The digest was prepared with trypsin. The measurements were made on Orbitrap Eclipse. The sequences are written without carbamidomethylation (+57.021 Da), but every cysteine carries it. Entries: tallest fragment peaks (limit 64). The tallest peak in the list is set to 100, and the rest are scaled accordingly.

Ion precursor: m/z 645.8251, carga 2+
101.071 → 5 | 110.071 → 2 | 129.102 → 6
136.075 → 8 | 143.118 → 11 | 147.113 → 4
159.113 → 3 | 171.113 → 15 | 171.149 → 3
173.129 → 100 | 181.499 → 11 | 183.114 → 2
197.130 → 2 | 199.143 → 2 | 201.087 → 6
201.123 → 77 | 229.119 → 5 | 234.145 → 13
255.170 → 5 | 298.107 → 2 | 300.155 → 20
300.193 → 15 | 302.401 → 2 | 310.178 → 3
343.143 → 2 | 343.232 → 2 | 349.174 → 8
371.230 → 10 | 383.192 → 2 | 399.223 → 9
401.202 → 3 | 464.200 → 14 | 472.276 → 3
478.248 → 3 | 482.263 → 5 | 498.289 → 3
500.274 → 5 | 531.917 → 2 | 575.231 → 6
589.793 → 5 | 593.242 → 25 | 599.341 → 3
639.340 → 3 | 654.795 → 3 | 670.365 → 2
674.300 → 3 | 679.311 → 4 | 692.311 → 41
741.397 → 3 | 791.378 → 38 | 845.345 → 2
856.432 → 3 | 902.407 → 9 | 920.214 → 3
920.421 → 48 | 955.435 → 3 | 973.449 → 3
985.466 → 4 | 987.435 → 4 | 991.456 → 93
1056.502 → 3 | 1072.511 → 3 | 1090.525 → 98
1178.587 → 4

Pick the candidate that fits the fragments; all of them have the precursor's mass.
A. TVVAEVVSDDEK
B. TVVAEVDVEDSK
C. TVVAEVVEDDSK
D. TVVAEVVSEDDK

(C)
The b and y ion matches total 12 for A, 13 for B, 15 for C and 12 for D.

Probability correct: 0.99
Fragment ions:
147.113 y_1
234.145 y_2
349.174 y_3
464.200 y_4
593.242 y_5
692.311 y_6
791.378 y_7
920.421 y_8
991.456 y_9
1090.525 y_10
201.123 b_2
300.193 b_3
371.230 b_4
500.274 b_5
599.341 b_6
129.102 y_1-H2O
575.231 y_5-H2O
674.300 y_6-H2O
902.407 y_8-H2O
973.449 y_9-H2O
1072.511 y_10-H2O
183.114 b_2-H2O
482.263 b_5-H2O
173.129 a_2
343.232 a_4
472.276 a_5
143.118 int VA-CO
171.113 int VA
171.149 int VV-CO
199.143 int VV
201.087 int AE
229.119 int EV
300.155 int VAE
399.223 int VVAE